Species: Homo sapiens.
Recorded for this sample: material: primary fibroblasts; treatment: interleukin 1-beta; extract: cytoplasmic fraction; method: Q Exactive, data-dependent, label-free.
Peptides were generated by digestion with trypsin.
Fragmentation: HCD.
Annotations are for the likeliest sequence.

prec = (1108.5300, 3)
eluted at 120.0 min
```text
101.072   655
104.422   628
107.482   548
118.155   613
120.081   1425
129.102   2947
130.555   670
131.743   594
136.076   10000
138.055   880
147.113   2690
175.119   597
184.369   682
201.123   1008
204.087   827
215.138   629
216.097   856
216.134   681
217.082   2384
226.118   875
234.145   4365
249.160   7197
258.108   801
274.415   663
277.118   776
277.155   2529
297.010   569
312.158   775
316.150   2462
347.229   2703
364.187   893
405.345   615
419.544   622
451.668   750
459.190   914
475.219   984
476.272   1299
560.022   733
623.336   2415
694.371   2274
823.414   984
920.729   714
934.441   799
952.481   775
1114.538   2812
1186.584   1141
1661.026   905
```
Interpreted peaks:
immonium Q	101.07
immonium F	120.08
y1-H2O	129.10
immonium Y	136.08
y1	147.11
internal LS	201.12
internal SQ	216.10
y2-H2O	216.13
internal SE	217.08
y2	234.15
a2	249.16
internal QE	258.11
internal FE	277.12
b2	277.16
internal SEV	316.15
y3	347.23
b3	364.19
b4-H2O	475.22
y4	476.27
y5	623.34
y6	694.37
y7	823.41
y8-NH3	934.44
y9	1114.54
Likeliest peptide: YLSEVASGDNKQTTVSNSQQAYQEAFEISK picked at isotope +1, 0.85
Modified residues: none; Chemical formula: C142H220N38O54; Share of listed intensity explained: 77%; Backbone bonds with an ion: 10 of 29; Protein: 14-3-3 protein beta/alpha (YWHAB, P31946)